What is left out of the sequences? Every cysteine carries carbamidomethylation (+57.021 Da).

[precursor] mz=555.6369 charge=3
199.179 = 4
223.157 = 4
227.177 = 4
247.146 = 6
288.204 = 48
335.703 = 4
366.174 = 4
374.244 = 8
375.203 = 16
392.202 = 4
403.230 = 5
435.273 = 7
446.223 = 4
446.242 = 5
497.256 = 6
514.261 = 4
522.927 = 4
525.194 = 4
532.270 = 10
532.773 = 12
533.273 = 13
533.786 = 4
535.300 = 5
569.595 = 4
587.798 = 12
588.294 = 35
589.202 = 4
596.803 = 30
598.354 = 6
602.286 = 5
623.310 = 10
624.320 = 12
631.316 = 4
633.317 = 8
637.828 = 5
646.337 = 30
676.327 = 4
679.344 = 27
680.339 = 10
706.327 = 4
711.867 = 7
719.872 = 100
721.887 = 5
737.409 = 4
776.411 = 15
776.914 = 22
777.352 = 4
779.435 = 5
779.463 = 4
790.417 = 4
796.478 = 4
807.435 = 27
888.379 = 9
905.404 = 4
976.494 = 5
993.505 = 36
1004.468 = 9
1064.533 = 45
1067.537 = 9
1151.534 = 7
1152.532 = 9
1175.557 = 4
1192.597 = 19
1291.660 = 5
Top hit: LIFVQAGEKFEDLR, probability 99%
Mods: none | Chemical formula: C77H121N19O22 | Theoretical neutral mass: 1663.8934 Da | Protein match: Uncharacterized protein (XAT740_LOCUS37868, A0A815QX48) | Location: 23-36 | Precursor neutral mass: 1663.889 Da | Residues the ladder does not order: G7-E8, L13-R14
Peak annotations: 288.204 [y2], 403.230 [y3], 532.270 [y4], 679.344 [y5], 807.435 [y6], 993.505 [y8], 497.256 [y8²⁺], 1064.533 [y9], 532.773 [y9²⁺], 1192.597 [y10], 596.803 [y10²⁺], 1291.660 [y11], 646.337 [y11²⁺], 719.872 [y12²⁺], 776.411 [y13²⁺], 227.177 [b2], 374.244 [b3], 514.261 [y4-H2O], 790.417 [y6-NH3], 1175.557 [y10-NH3], 587.798 [y10-H2O²⁺], 588.294 [y10-NH3²⁺], 637.828 [y11-NH3²⁺], 199.179 [a2], 247.146 [int FV], 375.203 [int FVQ], 446.242 [int FVQA], 533.273 [y9²⁺ isotope], 776.914 [y13²⁺ isotope]

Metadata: Sample organism: Adineta vaga. Sample conditions: material: whole animal soluble protein extract. For digestion, trypsin was used. Analysis was carried out on timsTOF Pro.